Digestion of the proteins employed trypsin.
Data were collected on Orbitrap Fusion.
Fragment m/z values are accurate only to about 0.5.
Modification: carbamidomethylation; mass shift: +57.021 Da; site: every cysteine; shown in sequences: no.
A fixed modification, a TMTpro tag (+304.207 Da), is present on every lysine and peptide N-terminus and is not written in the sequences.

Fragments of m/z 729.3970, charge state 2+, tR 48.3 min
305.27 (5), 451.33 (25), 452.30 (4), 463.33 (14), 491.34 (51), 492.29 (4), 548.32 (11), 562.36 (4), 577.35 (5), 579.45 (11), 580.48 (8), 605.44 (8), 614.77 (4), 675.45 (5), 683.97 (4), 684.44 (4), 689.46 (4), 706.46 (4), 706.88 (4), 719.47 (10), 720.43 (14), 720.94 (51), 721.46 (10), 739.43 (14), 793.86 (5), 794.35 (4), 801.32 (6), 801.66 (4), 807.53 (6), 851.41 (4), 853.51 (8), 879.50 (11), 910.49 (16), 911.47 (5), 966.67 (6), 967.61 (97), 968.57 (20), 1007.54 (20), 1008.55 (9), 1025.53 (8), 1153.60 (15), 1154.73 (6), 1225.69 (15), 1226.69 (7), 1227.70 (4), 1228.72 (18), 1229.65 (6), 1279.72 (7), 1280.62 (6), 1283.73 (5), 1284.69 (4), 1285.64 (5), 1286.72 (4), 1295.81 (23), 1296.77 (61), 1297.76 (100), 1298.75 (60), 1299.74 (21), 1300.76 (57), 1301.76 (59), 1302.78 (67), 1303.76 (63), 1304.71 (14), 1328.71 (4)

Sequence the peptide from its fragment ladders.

Since the precursor at m/z 729.3970 has charge 2+, its neutral mass is 1456.779 Da.

From the C-terminus, the y series, with water plus one proton (19.018) as its origin:
y1 451.33: +432.31 = K(+304.21)
y2 579.45: +128.12 = Q
y3 739.43: +159.98 = C(+57.02)
y4 853.51: +114.08 = N
y5 910.49: +56.98 = G
y6 967.61: +57.12 = G
From the end of the y ladder to the whole peptide (MH+): 490.18 = W with the terminal +304.21

b ions read from the N-terminal end; the starting point is a proton (1.007):
b1 491.34: +490.33 = W with the terminal +304.21
b2 548.32: +56.98 = G
b3 605.44: +57.12 = G
b4 719.47: +114.03 = N
b5 879.50: +160.03 = C(+57.02)
b6 1007.54: +128.04 = Q
MH+ less water exceeds the last b ion by 432.24, corresponding to K(+304.21)

Calculated mass 1456.774 Da; matched peptide WGGNCQK.

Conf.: confident
Fragment assignments: 451.33: y1, 452.30: y1 M+1, 463.33: a1, 491.34: b1, 492.29: b1 M+1, 548.32: b2, 562.36: y2-NH3, 577.35: a3, 579.45: y2, 605.44: b3, 719.47: b4, 720.43: prec-H2O(2+), 739.43: y3, 851.41: a5, 853.51: y4, 879.50: b5, 910.49: y5, 911.47: y5 M+1, 967.61: y6, 968.57: y6 M+1, 1007.54: b6, 1008.55: b6 M+1